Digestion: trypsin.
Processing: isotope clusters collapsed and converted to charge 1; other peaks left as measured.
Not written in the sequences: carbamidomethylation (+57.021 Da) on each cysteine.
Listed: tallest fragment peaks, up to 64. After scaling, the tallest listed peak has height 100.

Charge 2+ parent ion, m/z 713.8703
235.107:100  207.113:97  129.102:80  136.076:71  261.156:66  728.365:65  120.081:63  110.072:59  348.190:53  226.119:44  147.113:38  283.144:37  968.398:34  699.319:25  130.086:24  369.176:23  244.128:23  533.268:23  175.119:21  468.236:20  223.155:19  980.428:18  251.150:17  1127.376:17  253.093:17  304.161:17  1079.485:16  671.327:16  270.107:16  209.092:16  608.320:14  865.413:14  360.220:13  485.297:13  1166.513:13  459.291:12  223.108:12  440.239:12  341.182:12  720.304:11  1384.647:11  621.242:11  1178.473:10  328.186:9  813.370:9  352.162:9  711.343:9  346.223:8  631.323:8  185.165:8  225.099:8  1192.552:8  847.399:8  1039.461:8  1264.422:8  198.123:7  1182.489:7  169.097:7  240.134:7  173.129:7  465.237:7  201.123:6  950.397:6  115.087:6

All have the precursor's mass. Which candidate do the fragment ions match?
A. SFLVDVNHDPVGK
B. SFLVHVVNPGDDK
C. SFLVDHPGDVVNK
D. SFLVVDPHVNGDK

Selected: C, SFLVDHPGDVVNK.

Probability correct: 99%
Marked peaks:
mz,ion
147.11,y1
261.16,y2
360.22,y3
459.29,y4
235.11,b2
348.19,b3
129.10,y1-H2O
130.09,y1-NH3
244.13,y2-NH3
207.11,a2
270.11,internal PGD
328.19,internal LVD
352.16,internal VDH
369.18,internal PGDV
110.07,immonium H
120.08,immonium F